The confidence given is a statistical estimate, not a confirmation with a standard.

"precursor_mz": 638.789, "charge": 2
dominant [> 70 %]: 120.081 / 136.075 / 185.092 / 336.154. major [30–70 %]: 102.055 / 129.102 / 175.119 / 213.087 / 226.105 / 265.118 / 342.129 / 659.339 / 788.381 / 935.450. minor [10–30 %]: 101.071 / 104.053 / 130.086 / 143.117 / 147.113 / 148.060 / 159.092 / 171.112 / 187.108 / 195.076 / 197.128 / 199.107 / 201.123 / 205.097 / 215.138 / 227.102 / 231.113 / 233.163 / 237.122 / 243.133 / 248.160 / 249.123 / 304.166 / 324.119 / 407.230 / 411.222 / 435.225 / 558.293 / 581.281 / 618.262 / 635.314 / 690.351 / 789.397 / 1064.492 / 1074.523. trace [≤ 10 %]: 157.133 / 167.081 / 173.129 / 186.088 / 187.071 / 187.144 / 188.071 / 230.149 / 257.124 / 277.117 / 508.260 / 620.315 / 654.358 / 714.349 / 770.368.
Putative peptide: DPEFETFYTK
Chance of being right: 0.99
Modified residues: none | Share of listed intensity explained: 59% | Backbone bonds with an ion: 9 of 9 | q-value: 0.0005 | Neutral mass: 1275.563 Da | Residues the ladder does not order: none
Fragment matches:
| m/z | ion |
|---|---|
| 102.055 | E immonium |
| 120.081 | F immonium |
| 129.102 | y1-H2O |
| 130.086 | y1-NH3 |
| 136.075 | Y immonium |
| 147.113 | y1 |
| 185.092 | a2 |
| 195.076 | b2-H2O |
| 199.107 | internal PE-CO |
| 213.087 | b2 |
| 227.102 | internal PE |
| 230.149 | y2-H2O |
| 231.113 | internal TF-H2O |
| 237.122 | internal YT-CO |
| 248.160 | y2 |
| 249.123 | internal TF |
| 265.118 | internal YT |
| 277.117 | internal EF |
| 324.119 | b3-H2O |
| 342.129 | b3 |
| 411.222 | y3 |
| 558.293 | y4 |
| 581.281 | y9^2 |
| 659.339 | y5 |
| 770.368 | y6-H2O |
| 788.381 | y6 |
| 935.450 | y7 |
| 1064.492 | y8 |

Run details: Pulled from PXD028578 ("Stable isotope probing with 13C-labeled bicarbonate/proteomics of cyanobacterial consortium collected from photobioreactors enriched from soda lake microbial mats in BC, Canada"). Organism(s): Phormidium sp. OSCR. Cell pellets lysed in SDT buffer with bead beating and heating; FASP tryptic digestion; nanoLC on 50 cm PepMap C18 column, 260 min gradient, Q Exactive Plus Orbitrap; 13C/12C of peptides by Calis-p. Sample details: material: cell pellet; treatment: 13C-bicarbonate (2% 13C); setting: stirred photobioreactor, 16:8 h light:dark. Proteolytic enzyme: trypsin. MS/MS fragmentation: HCD.